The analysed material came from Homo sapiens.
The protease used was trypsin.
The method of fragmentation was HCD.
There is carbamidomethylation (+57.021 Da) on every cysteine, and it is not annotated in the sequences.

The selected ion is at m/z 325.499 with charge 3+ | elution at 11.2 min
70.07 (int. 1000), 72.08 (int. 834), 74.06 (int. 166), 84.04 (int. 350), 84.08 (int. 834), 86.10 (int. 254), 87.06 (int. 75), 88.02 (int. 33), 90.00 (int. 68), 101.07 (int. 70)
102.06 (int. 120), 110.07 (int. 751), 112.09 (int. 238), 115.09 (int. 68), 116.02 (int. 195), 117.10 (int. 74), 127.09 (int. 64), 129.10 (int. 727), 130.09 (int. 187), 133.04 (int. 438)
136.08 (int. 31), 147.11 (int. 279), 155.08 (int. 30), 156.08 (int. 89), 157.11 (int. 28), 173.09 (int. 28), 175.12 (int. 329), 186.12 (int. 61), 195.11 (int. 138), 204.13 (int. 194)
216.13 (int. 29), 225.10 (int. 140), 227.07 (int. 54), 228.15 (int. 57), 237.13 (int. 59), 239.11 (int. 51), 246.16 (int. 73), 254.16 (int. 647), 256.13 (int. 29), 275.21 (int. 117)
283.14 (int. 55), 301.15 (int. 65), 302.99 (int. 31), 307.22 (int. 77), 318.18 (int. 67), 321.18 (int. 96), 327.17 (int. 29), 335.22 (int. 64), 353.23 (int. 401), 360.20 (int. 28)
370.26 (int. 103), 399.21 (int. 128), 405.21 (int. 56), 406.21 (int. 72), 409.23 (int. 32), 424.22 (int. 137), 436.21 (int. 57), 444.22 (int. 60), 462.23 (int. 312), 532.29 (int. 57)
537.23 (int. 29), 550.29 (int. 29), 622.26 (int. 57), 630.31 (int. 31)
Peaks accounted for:
| m/z | ion |
|---|---|
| 70.07 | P immonium |
| 84.08 | K-NH3 immonium |
| 72.08 | V immonium |
| 129.10 | y1-H2O |
| 254.16 | b2 |
| 133.04 | C(cam) immonium |
| 353.23 | b3 |
| 462.23 | y5 |
| 147.11 | y1 |
| 112.09 | R-NH3 immonium |
| 204.13 | y2 |
| 130.09 | y1-NH3 |
| 74.06 | y1 2+ |
| 87.06 | N immonium |
| 318.18 | y3 |
| 301.15 | y3-NH3 |
| 335.22 | b3-H2O |
| 186.12 | y2-H2O |
| 444.22 | y5-H2O |
| 237.13 | b2-NH3 |
| 622.26 | y6 |
| 405.21 | y4 |
Top candidate: RPVCGSNGK (confidence 99%)
Modified residues: only the fixed ones
Calculated mass: 973.4763 Da
Matched intensity: 62%
Bonds covered: 7 of 8
Protein match: Follistatin-related protein 1 (FSTL1, Q12841)
Residues: 63-71
Species: Homo sapiens
Observed mass: 973.475 Da
Order not shown by the fragments: R1-P2